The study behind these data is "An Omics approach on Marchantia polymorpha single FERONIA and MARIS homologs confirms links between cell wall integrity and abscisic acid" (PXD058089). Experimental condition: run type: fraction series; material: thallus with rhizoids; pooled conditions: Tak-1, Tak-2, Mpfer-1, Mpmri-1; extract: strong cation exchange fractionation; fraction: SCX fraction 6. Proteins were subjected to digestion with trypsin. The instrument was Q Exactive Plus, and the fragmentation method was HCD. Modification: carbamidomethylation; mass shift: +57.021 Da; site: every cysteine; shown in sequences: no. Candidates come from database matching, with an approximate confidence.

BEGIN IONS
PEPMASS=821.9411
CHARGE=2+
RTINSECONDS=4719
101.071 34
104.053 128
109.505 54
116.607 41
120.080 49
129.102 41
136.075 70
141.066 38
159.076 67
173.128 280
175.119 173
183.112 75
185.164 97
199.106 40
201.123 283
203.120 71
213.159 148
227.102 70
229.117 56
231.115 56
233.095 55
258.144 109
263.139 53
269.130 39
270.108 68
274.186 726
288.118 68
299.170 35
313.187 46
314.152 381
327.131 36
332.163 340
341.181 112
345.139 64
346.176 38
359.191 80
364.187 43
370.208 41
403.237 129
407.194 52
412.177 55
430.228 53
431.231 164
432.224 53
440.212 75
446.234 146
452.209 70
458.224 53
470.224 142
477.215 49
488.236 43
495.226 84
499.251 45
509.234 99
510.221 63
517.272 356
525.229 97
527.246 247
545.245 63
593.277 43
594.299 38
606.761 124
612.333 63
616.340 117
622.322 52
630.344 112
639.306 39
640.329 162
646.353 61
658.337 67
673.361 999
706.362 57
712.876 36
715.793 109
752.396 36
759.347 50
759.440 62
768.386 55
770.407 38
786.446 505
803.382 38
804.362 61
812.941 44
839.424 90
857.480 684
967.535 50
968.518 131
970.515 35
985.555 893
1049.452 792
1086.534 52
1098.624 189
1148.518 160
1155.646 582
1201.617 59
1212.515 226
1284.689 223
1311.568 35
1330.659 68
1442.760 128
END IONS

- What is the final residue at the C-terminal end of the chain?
  R, arginine.

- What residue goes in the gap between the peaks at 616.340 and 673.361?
  The step is 57.021; glycine (G) has residue mass 57.021 and matches it.

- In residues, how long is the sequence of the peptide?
  Its length is 17 residues.

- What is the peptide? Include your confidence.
  SLGTEGIQAIGVAGDVR (near certain, 99%)

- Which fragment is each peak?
    101.071 Imm-Q
  141.066 internal-GT-H2O
  159.076 internal-GT
  173.128 a2
  175.119 y1
  183.112 b2-H2O
  201.123 b2
  258.144 b3
  270.108 internal-GTE-H2O
  274.186 y2
  288.118 internal-GTE
  299.170 internal-GIQ
  313.187 internal-IQA
  341.181 b4-H2O
  345.139 internal-GTEG
  359.191 b4
  370.208 internal-GIQA
  446.234 y4
  470.224 b5-H2O
  488.236 b5
  517.272 y5
  527.246 b6-H2O
  616.340 y6
  630.344 a7
  640.329 b7-H2O
  658.337 b7
  673.361 y7
  712.876 y15-H2O^2
  768.386 b8-H2O
  786.446 y8
  812.941 parent-H2O^2
  839.424 b9-H2O
  857.480 y9
  967.535 y10-H2O
  968.518 y10-NH3
  970.515 b10
  1098.624 y11
  1155.646 y12
  1284.689 y13
  1442.760 y15
Likely interfering peptide: VTMVYPEPFCM(ox)PR (2+), giving b3 332.163, b4 431.231, y8 1049.452, y9 1212.515